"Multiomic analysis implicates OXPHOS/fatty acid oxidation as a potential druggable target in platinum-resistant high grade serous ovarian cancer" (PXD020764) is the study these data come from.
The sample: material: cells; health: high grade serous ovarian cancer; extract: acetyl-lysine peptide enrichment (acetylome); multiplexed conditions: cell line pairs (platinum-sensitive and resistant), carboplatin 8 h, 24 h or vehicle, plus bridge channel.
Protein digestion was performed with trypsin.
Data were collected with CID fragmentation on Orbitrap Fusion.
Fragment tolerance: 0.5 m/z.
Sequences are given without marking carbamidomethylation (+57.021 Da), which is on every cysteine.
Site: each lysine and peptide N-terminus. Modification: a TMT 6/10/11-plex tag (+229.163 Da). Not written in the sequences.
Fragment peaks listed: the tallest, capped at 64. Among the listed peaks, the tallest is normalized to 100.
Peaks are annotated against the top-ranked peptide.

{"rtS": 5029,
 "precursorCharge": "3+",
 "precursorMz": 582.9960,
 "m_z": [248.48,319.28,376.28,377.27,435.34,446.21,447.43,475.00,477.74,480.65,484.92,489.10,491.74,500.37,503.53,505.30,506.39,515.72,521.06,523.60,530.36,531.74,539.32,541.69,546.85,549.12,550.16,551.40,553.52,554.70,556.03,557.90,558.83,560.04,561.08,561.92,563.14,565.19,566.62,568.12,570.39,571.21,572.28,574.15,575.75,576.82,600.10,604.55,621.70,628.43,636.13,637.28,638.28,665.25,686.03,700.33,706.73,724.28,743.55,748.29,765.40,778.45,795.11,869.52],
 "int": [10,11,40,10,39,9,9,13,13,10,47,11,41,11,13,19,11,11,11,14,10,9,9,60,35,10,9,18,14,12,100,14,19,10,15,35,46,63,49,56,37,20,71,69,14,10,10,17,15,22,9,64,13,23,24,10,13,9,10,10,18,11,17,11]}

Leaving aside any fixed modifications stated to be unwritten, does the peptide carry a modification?
None to report.

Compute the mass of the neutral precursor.
Multiplying (m/z − 1.00728) by 3 gives a neutral mass of 1745.966 Da.

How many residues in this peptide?
The peptide is 12 residues long.

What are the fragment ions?
b(5)++ at 435.34 | b(6)++ at 491.74 | b(7)++ at 556.03 | b(8)++ at 604.55 | y(5) at 637.28 | y(5) 13C at 638.28 | b(9)++ at 686.03 | b(10)++ at 743.55 | y(6) at 765.40 | b(5) at 869.52

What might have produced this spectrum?
HILLYLQPYDSR
Match confidence: 99%

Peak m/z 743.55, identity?
Peak m/z 743.55 -> b(10)++: the first 10 residues (HILLYLQPYD), charge 2+.